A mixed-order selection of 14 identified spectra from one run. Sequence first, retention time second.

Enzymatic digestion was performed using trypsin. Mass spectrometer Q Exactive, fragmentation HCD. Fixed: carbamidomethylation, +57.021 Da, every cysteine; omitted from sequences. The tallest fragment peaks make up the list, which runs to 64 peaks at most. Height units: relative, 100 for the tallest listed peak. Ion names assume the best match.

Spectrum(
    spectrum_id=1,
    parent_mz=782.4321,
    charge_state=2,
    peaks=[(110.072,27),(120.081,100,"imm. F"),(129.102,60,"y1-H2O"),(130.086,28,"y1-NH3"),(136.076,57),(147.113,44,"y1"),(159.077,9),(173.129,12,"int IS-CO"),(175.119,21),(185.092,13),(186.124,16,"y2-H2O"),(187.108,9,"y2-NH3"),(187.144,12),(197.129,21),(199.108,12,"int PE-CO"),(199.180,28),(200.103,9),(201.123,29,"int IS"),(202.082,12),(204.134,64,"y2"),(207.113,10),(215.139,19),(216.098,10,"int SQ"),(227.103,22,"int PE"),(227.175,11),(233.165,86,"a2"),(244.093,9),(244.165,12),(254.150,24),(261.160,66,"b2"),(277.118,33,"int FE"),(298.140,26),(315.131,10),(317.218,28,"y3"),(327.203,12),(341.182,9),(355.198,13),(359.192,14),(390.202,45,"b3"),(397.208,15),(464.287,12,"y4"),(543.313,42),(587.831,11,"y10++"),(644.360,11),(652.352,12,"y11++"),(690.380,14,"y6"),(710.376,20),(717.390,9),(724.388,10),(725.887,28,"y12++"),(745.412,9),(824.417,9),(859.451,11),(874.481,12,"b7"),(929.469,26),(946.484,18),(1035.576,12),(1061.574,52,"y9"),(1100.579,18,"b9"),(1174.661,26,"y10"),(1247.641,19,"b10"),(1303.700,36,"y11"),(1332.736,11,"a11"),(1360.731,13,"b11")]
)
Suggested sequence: IFEISQRPEFLGK, probability 99%
Further peaks fit a co-eluting peptide: ASISPSGLYSNSSFSNTTPEAVK (3+, m/z 782.05): b2 159.077, b4 359.192, y5 543.313, y6 644.360, y7 745.412, y8 859.451, y9 946.484
RT: 25.6 min

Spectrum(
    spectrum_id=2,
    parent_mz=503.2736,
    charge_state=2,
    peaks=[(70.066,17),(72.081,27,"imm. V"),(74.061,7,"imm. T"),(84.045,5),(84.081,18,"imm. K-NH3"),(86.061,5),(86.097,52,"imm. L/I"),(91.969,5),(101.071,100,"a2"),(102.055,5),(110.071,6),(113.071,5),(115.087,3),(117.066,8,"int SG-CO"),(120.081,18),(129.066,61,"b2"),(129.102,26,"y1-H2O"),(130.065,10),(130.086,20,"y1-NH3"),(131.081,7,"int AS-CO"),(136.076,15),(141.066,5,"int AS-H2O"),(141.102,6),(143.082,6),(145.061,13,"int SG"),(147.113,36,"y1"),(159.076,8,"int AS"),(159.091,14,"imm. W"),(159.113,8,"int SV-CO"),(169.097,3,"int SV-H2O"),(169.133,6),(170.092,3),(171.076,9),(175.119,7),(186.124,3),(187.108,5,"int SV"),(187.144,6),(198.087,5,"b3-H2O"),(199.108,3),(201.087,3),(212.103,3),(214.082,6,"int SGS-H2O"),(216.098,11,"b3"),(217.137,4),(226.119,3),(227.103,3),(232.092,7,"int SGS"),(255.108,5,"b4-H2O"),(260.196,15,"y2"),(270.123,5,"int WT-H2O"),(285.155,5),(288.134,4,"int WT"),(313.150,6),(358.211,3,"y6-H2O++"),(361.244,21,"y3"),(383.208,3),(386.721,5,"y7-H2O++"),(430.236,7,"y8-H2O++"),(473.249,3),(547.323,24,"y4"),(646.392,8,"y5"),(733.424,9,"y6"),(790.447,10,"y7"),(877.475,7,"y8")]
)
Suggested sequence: GASGSVWTLK, probability 99%
RT: 18.8 min

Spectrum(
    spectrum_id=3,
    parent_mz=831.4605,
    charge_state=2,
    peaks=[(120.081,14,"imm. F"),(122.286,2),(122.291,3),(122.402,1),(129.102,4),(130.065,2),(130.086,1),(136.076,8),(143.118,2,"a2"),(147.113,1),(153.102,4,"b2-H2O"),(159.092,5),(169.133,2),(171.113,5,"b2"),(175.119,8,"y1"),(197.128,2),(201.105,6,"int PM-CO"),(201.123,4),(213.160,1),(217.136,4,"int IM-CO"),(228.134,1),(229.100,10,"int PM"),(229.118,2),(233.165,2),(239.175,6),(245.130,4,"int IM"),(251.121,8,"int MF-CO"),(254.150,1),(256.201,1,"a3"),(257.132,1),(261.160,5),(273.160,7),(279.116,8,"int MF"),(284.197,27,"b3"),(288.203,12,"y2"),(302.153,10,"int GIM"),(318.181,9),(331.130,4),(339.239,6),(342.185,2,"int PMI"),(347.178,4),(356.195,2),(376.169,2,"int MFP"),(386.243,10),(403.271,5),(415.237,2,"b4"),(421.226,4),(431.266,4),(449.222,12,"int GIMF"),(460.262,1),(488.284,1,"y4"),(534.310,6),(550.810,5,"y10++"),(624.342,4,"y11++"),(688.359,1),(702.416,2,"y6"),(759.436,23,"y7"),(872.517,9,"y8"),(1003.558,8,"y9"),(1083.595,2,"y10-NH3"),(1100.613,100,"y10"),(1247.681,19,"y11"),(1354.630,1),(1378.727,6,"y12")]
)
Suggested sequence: LGIMFPMIGTLAELR, probability 99%
RT: 60.3 min

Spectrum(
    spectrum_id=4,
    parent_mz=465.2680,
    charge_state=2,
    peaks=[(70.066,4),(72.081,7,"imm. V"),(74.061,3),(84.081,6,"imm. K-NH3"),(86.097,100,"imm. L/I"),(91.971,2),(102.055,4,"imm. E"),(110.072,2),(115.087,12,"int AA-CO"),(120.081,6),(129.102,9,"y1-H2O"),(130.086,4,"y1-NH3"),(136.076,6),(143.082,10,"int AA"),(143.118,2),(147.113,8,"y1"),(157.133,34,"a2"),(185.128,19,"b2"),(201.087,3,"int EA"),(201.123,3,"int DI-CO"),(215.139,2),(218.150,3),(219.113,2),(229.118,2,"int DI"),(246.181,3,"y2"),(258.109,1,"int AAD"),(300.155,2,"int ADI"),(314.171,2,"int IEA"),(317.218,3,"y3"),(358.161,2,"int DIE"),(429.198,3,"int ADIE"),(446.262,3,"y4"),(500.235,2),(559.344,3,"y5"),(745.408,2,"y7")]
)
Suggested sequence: LAADIEAVK, probability 99%
RT: 15.4 min

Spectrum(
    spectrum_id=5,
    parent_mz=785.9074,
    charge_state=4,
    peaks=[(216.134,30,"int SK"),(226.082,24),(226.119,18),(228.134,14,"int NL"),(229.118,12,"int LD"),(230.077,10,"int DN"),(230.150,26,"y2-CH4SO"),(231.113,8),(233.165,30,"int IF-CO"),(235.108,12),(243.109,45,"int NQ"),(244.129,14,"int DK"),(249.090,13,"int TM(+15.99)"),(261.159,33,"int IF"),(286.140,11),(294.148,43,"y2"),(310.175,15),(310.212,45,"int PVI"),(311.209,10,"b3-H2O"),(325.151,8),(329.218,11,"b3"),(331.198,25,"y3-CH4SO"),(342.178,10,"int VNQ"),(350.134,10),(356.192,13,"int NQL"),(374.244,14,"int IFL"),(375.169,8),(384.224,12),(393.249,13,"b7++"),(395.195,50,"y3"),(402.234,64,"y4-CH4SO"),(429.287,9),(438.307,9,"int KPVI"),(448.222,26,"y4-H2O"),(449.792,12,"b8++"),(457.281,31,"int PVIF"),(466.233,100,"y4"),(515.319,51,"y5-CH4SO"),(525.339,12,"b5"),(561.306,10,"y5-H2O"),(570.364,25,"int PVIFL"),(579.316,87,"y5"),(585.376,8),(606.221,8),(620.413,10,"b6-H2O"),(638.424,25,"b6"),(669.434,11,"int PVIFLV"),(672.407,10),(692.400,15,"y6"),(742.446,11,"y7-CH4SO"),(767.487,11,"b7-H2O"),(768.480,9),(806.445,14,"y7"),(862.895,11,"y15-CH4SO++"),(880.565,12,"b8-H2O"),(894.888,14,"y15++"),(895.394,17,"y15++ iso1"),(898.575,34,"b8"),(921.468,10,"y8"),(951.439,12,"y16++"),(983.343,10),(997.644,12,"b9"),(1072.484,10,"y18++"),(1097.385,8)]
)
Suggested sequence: LSKPVIFLVNQLDSDKCDFDNLIATM(+15.99)K, probability 99%
RT: 45.4 min

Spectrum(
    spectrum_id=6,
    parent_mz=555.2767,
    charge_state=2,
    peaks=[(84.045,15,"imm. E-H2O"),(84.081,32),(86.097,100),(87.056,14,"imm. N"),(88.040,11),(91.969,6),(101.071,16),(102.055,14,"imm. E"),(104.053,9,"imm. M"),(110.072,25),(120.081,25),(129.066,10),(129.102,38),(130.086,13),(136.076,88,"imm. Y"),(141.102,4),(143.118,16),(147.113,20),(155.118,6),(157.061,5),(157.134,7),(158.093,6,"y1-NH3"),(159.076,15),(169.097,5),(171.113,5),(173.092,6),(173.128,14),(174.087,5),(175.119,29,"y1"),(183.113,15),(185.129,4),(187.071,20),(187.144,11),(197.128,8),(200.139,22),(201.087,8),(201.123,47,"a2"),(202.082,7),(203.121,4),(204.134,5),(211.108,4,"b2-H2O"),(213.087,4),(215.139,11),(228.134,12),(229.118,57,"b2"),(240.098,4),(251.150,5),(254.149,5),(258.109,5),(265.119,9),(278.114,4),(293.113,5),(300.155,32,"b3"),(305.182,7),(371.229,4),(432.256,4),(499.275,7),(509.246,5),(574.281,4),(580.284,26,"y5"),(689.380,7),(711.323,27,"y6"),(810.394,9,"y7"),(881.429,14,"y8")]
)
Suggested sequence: VEAVMGAYNR, probability 99%
RT: 14.3 min

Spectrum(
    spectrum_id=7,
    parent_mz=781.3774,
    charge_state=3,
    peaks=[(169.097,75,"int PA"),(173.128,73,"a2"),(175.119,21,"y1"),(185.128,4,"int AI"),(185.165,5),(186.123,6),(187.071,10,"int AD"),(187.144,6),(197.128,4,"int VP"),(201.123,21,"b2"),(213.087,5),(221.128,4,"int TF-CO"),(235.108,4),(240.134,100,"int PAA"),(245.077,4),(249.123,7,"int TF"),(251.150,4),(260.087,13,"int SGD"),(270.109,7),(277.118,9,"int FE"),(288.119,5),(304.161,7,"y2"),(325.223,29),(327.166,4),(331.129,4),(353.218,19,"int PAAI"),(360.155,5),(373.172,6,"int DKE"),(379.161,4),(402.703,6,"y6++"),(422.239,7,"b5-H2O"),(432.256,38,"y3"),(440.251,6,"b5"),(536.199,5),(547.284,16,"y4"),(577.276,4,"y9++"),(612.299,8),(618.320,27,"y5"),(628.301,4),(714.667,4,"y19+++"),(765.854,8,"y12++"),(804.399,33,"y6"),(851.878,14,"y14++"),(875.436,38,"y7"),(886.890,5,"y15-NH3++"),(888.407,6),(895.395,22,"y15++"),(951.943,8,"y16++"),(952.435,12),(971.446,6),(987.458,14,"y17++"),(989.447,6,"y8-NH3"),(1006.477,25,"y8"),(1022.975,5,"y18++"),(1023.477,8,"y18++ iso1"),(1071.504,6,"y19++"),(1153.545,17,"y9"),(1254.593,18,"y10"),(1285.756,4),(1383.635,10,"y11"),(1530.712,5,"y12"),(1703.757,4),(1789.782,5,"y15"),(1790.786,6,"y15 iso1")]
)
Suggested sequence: TVPAAISGDFETFMAWADKER, probability 99%
RT: 50.9 min

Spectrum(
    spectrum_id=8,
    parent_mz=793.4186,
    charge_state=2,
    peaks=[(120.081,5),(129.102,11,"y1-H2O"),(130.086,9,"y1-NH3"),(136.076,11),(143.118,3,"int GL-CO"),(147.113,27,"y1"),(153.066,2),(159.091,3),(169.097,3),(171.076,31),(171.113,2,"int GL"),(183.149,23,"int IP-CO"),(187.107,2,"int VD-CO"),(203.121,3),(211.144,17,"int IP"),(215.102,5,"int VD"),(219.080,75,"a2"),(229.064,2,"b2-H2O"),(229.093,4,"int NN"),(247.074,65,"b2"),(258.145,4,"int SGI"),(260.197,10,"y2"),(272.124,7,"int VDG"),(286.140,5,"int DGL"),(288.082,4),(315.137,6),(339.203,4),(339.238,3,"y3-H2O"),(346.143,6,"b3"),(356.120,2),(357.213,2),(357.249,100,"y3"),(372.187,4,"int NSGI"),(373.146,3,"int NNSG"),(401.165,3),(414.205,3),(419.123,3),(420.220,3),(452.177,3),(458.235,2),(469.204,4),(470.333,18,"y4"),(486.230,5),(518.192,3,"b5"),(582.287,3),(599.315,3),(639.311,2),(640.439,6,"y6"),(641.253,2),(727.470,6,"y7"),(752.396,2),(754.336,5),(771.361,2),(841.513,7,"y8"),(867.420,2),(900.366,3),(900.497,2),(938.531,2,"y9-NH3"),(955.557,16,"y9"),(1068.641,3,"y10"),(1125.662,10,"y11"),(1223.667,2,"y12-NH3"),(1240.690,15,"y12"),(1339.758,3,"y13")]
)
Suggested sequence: DMVDGLNNSGIIPIK, probability 99%
RT: 39.6 min

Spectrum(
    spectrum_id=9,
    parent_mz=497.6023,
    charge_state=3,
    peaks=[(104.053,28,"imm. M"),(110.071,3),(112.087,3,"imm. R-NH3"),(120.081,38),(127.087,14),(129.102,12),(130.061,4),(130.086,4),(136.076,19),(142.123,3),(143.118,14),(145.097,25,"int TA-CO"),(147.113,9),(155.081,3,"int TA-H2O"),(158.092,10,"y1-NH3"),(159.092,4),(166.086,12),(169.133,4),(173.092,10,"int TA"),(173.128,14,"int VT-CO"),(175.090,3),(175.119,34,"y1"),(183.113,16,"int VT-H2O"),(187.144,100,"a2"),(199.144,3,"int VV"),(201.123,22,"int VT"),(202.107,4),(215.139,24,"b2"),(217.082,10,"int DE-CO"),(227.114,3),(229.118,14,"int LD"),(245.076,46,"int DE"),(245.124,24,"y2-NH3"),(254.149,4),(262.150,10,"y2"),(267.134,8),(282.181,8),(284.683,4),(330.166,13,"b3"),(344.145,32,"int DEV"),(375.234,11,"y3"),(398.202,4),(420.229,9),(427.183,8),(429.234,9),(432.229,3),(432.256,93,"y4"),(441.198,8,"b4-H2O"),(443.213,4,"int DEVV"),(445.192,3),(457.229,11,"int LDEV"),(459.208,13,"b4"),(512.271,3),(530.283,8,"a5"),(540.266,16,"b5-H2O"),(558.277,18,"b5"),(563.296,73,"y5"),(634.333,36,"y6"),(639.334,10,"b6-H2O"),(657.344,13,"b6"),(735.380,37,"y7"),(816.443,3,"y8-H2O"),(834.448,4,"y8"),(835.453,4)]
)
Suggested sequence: TLDEVVVTAMGISR, probability 99%
RT: 40.5 min

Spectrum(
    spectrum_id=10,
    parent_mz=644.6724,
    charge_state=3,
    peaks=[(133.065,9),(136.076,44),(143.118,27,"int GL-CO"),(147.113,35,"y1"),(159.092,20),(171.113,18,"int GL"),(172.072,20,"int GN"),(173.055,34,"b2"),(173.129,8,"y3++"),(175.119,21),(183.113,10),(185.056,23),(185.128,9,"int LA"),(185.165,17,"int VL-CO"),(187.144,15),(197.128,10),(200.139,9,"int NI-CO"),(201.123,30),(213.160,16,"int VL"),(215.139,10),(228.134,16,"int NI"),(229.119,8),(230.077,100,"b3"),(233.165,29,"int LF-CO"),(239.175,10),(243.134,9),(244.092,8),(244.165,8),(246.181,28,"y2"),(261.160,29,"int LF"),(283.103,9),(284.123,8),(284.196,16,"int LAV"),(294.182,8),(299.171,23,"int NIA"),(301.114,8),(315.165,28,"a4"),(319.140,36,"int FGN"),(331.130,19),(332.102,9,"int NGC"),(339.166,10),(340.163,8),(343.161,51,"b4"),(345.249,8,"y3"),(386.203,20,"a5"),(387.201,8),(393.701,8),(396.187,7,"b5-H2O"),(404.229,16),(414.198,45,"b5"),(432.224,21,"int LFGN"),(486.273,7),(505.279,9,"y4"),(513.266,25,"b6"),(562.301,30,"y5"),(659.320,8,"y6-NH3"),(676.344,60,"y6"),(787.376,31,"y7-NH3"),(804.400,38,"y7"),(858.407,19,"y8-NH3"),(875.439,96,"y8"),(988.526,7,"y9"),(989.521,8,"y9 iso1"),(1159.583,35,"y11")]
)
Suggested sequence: DGGLAVLFGNIAQNGCVVK, probability 99%
RT: 51.2 min

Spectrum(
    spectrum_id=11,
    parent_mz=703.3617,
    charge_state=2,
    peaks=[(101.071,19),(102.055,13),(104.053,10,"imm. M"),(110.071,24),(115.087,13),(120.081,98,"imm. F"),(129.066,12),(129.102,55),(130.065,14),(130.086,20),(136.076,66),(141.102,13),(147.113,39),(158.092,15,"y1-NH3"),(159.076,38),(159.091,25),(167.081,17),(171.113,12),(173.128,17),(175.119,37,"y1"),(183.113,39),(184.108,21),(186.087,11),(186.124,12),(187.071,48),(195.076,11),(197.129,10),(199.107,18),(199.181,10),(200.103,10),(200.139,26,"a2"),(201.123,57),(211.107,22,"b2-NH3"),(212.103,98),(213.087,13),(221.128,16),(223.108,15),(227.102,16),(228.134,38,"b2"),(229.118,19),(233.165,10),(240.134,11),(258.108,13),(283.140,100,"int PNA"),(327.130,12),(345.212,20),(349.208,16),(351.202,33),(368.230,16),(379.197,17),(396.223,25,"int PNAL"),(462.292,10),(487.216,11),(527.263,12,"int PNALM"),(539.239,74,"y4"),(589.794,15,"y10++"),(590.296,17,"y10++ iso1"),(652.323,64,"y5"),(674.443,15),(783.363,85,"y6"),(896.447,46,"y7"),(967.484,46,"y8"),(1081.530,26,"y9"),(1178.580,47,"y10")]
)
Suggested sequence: INPNALMIGFCR, probability 99%
RT: 34.8 min

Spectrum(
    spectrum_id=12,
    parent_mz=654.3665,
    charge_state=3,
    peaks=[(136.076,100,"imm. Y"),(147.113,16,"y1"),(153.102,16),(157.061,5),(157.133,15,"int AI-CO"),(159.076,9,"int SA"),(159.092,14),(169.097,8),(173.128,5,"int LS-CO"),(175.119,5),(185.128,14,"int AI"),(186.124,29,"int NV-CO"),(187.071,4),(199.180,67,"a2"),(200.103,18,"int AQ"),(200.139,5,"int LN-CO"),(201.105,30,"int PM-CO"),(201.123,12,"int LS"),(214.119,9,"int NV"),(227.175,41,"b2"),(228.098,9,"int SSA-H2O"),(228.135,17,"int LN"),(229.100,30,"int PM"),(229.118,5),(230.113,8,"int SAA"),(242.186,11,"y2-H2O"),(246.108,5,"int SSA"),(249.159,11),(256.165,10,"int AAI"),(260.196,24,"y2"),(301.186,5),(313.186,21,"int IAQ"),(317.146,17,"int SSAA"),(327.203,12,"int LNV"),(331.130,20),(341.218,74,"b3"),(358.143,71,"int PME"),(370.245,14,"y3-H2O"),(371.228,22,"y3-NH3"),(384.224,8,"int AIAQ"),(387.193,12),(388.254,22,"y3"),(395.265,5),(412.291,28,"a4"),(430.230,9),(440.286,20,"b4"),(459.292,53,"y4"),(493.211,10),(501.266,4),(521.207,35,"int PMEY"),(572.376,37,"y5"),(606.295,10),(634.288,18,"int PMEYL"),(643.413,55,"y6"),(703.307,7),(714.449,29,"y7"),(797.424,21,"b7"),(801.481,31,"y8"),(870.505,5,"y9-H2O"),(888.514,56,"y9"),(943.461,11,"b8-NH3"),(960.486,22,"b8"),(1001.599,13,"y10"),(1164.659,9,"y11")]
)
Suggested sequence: LLNVPMEYLSSAAIAQLK, probability 99%
RT: 51.2 min

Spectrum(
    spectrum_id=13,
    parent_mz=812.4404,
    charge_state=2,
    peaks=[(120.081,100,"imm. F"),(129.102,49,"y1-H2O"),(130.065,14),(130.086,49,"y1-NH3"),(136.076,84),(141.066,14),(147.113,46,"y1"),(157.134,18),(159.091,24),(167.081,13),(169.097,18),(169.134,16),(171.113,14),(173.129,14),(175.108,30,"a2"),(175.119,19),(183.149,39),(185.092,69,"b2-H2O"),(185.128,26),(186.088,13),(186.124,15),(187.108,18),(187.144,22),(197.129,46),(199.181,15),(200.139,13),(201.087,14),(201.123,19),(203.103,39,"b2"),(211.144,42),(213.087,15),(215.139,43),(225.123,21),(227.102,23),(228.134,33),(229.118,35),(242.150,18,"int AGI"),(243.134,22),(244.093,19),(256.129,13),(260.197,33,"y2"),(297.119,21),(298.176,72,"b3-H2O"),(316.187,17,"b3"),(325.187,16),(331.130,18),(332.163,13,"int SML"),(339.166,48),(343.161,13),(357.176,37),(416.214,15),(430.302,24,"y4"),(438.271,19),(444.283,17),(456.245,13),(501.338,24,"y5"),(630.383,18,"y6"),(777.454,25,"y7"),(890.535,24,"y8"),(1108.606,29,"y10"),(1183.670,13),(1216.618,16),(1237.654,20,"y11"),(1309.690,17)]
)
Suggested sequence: TTLAESMLFEAGIIK, probability 99%
RT: 49.7 min

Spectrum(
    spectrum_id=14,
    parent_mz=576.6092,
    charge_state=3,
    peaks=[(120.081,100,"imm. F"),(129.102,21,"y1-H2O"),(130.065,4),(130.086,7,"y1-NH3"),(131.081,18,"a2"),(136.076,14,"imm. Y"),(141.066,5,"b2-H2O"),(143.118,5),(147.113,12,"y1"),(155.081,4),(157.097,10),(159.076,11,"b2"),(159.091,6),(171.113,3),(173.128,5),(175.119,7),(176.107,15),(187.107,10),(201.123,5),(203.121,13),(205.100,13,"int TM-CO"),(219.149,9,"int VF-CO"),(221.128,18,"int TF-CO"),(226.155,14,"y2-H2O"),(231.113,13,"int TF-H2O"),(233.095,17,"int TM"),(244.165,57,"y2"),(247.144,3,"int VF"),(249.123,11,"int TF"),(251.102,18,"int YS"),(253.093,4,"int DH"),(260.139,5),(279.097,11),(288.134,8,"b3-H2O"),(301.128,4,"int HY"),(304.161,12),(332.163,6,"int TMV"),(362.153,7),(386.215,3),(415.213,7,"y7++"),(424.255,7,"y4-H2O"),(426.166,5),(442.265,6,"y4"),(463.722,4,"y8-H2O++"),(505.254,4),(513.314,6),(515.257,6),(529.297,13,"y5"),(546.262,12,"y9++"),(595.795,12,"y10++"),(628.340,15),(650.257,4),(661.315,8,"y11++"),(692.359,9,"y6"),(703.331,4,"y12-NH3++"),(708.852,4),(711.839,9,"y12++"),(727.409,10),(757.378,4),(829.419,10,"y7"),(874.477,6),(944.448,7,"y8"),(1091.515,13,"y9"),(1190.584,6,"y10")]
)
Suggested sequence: GTFTMVFDHYSPTPK, probability 99%
RT: 25.8 min